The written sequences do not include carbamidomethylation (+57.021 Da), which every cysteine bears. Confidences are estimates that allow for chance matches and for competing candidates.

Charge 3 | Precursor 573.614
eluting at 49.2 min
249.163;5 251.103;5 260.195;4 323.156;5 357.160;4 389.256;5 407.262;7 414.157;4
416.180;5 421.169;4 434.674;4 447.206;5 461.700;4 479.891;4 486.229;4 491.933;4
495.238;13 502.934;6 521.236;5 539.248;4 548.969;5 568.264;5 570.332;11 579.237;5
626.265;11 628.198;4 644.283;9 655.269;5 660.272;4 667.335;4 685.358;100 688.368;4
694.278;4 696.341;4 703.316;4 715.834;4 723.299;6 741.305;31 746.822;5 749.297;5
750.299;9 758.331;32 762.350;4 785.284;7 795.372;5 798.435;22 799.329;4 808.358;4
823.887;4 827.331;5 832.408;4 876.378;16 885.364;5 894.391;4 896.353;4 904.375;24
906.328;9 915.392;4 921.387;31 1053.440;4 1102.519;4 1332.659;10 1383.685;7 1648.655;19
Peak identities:
y2: 260.195
y3: 407.262
y4: 570.332
y5: 685.358
y6: 798.435
b4: 416.180
b6: 644.283
b7: 758.331
b8: 921.387
y5-H2O: 667.335
b6-H2O: 626.265
b7-NH3: 741.305
b8-NH3: 904.375
int IDYF: 539.248
Putative IDs:
1. GDKDLDNYIDYFKL, 99%
Modified residues: none; Formula: C79H115N17O26; Calculated mass: 1717.8199 Da; Share of listed intensity explained: 51%; Cleavages seen: 8 of 13; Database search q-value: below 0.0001; Species: Flavobacterium johnsoniae; Residues whose order the peaks leave open: G1-D4, L5-D6, K13-L14

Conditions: Sample from Flavobacterium johnsoniae. The enzyme used for digestion was trypsin. The mass spectrometer was timsTOF Pro.